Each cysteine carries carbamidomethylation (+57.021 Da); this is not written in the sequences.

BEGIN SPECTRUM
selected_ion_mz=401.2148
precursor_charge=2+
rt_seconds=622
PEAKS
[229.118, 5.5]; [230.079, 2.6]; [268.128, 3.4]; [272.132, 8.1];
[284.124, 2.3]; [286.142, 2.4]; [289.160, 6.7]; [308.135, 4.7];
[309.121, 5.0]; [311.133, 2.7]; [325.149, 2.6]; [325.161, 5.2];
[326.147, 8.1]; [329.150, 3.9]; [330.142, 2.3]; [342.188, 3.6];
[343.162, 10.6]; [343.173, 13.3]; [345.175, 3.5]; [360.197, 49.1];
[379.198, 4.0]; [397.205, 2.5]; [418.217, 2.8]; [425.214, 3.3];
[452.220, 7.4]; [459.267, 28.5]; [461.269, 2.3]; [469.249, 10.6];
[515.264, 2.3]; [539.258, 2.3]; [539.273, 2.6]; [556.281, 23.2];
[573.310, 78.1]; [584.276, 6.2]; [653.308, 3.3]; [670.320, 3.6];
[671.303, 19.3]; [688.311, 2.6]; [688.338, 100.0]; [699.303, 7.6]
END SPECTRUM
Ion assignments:
| m/z | ion |
|---|---|
| 289.160 | y2 |
| 360.197 | y3 |
| 459.267 | y4 |
| 573.310 | y5 |
| 688.338 | y6 |
| 229.118 | b2 |
| 343.162 | b3 |
| 272.132 | y2-NH3 |
| 342.188 | y3-H2O |
| 343.173 | y3-NH3 |
| 556.281 | y5-NH3 |
| 670.320 | y6-H2O |
| 325.149 | b3-H2O |
| 230.079 | DN internal |
Putative IDs:
#1 LDNVANR - high
Modifications: none
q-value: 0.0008
Source protein: LptE superfamily protein (CCNA_03866, A0A0H3CG81)
Protein's organism: Caulobacter vibrioides

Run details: The sample was taken from Caulobacter vibrioides NA1000. Sample conditions: strain: NA1000; medium: PYE. The proteins underwent trypsin digestion. MS used: timsTOF Pro.